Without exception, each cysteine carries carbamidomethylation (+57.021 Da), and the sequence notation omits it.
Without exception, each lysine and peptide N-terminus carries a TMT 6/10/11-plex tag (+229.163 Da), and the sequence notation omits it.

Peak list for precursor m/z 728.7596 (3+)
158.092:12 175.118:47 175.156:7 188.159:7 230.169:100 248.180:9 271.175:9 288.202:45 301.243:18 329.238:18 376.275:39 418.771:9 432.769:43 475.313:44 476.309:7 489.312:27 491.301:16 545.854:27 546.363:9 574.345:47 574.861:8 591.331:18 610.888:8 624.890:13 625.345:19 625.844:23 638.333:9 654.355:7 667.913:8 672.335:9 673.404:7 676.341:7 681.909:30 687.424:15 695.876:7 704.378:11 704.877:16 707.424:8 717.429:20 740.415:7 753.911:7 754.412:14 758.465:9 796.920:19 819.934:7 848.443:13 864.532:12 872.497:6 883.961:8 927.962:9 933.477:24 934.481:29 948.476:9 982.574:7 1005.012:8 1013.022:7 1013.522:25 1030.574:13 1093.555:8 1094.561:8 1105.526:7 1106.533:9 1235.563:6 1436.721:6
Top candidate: KYNILGTNAIM[+15.9949]DK
How sure: very high
Alternative assignments: none in contention
Modified residues: oxidation on M11
Precursor error: -1.0 ppm
Intensity explained: 36%
Bond coverage: 9 of 12
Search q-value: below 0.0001
From protein: Heterogeneous nuclear ribonucleoprotein U-like protein 1 (HNRNPUL1, Q9BUJ2)
Residues: 449-461
Measured neutral mass: 2183.257 Da
Residues the ladder does not order: K1-N3, G6-T7
Fragment annotation: 230.169 is whole tag, 376.275 is y(1)+, 432.769 is b(3)++, 489.312 is b(4)++, 491.301 is y(2)+, 545.854 is b(5)++, 624.890 is b(7)++, 638.333 is y(3)+, 681.909 is b(8)++, 687.424 is y(4)-CH4SO+, 707.424 is parent-CH4SO+++, 717.429 is b(9)++, 864.532 is b(3)+, 872.497 is y(6)-CH4SO+, 1030.574 is y(8)-CH4SO+, 1094.561 is y(8)+

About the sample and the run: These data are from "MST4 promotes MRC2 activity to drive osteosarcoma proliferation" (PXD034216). Sample origin: Homo sapiens. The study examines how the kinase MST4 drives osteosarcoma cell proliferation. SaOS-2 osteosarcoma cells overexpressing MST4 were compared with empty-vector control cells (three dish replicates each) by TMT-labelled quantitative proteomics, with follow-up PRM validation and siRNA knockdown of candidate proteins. The digesting enzyme was trypsin. Instrument: Orbitrap Fusion (fragmentation by HCD).